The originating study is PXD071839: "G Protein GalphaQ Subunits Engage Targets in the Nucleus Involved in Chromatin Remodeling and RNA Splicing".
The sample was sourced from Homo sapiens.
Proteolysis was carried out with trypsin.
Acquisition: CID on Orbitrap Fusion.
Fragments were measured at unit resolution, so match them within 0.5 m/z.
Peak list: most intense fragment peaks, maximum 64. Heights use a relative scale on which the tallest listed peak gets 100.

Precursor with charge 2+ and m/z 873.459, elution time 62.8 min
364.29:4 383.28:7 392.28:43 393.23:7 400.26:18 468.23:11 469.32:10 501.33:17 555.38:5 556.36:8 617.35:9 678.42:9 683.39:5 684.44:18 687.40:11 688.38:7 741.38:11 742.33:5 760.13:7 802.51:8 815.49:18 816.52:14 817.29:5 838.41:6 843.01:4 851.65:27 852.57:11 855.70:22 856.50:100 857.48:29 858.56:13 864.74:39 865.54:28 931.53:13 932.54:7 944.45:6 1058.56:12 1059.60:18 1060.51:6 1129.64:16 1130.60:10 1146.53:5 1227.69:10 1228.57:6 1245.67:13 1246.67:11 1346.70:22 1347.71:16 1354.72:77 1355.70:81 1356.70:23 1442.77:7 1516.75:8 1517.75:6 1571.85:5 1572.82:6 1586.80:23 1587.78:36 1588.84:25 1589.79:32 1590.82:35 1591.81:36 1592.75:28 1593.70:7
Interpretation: (tmtpro)-SPQANEQSVTPQR
How sure: 0.99
Modifications: a TMTpro tag on the N-terminus
Molecular formula: C66[13C]7H121N21[15N]2O26
Share of listed intensity explained: 46%
Cleavages seen: 10 of 12
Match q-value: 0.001
Taxon: Homo sapiens
Observed mass: 1744.903 Da
Matched peaks:
ion	m/z
y3	400.26
y4	501.33
y6	687.40
y7	815.49
y8	944.45
y9	1058.56
y10	1129.64
y12	1354.72
b1	392.28
b3	617.35
b5	802.51
b6	931.53
b7	1059.60
b8	1146.53
b9	1245.67
b10	1346.70
b12	1571.85
y3-NH3	383.28
y10-H2O++	556.36
b9-H2O	1227.69
a1	364.29
prec-H2O++	864.74
b1 iso1	393.23
b6 iso1	932.54
b7 iso1	1060.51
y10 iso1	1130.60
b9 iso1	1246.67
b10 iso1	1347.71
y12 iso1	1355.70
b12 iso1	1572.82